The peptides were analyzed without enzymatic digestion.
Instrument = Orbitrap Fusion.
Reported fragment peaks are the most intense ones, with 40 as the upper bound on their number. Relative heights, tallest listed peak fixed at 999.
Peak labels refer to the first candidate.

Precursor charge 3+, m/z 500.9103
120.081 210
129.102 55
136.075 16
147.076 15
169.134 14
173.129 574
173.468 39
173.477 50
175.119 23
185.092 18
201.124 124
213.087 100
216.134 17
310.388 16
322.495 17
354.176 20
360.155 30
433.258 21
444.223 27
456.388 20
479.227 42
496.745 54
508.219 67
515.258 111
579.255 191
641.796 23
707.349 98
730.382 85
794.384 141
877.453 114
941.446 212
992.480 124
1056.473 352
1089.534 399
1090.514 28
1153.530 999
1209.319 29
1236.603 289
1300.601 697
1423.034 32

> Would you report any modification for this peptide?
Yes, it has oxidation on M11.

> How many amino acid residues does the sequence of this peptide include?
Number of residues: 13.

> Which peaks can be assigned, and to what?
m/z 175.12: y1
m/z 508.22: y4
m/z 579.26: y5
m/z 354.18: y6^2+
m/z 941.45: y8
m/z 1056.47: y9
m/z 1153.53: y10
m/z 1300.60: y11
m/z 201.12: b2
m/z 444.22: y4-CH4SO
m/z 515.26: y5-CH4SO
m/z 730.38: y7-CH4SO
m/z 877.45: y8-CH4SO
m/z 992.48: y9-CH4SO
m/z 1089.53: y10-CH4SO
m/z 1236.60: y11-CH4SO
m/z 641.80: y11-H2O^2+
m/z 173.13: a2
m/z 185.09: internal PD-CO
m/z 213.09: internal PD
m/z 216.13: internal SK
m/z 360.16: internal FPD
m/z 120.08: imm F

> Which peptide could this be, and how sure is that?
SIFPDFSKAGM[Oxidation]ER (firm)

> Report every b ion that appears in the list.
b2.